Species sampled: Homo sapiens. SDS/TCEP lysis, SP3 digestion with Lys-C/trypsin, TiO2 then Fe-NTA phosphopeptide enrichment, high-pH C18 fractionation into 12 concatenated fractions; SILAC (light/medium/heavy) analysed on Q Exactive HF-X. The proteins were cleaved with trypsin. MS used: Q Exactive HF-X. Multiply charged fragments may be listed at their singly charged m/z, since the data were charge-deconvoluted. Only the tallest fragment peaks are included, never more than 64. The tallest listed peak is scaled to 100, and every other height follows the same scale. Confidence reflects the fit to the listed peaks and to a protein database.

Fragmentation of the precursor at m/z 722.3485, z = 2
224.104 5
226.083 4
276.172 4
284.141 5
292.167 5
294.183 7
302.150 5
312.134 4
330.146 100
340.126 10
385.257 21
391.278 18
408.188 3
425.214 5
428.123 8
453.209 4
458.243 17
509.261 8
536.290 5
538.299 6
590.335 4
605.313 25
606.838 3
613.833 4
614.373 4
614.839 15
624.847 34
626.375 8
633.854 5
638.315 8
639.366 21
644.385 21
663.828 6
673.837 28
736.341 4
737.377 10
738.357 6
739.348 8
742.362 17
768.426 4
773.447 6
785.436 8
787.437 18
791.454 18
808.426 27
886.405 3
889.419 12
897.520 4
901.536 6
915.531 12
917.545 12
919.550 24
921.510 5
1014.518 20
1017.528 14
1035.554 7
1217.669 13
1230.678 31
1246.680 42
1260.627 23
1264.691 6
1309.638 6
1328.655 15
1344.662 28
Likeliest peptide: LS[Phospho]QNIAVQTDFK
Conf.: probable
Mods: phosphorylation on S2 | Molecular formula: C60H99N16O23P | Explained intensity: 8% | Bond coverage: 5 of 11 | Protein: RING finger protein 214 (RNF214, Q8ND24) | Location: 199-210 | Taxon: Homo sapiens | Precursor neutral mass: 1442.682 Da
Explained peaks: {"y2-H2O": 276.17, "y2": 294.18, "b4-H3PO4": 425.21, "b5-H3PO4": 538.30, "y5": 638.32, "y7": 808.43, "y8": 921.51, "y9": 1035.55}